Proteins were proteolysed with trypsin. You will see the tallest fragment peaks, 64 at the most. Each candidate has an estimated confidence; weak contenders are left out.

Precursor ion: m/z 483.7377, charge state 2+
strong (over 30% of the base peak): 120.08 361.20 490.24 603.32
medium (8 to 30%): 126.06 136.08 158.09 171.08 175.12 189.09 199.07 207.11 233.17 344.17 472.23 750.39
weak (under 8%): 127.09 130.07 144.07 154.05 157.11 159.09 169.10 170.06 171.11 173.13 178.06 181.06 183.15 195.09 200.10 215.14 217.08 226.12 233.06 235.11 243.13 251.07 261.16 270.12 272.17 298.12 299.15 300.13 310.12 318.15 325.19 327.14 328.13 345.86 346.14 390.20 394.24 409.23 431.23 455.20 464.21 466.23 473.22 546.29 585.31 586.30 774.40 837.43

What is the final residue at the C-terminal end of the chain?
Arginine, written R.

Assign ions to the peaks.
120.08 = immonium F, 157.11 = y1-H2O, 158.09 = y1-NH3, 159.09 = immonium W, 175.12 = y1, 189.09 = a2, 199.07 = b2-H2O, 207.11 = int(SF-CO), 215.14 = int(LE-CO), 217.08 = b2, 233.17 = int(FL-CO), 235.11 = int(SF), 243.13 = int(LE), 261.16 = int(FL), 344.17 = y2-NH3, 346.14 = b3-H2O, 361.20 = y2, 390.20 = int(FLE), 472.23 = y3-H2O, 473.22 = y3-NH3, 490.24 = y3, 585.31 = y4-H2O, 586.30 = y4-NH3, 603.32 = y4, 750.39 = y5, 837.43 = y6

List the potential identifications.
ESFLEWR, 0.99

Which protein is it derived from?
Large subunit GTPase 1 (PTSG_03467, F2U5A1, Salpingoeca rosetta), residues 134 to 140.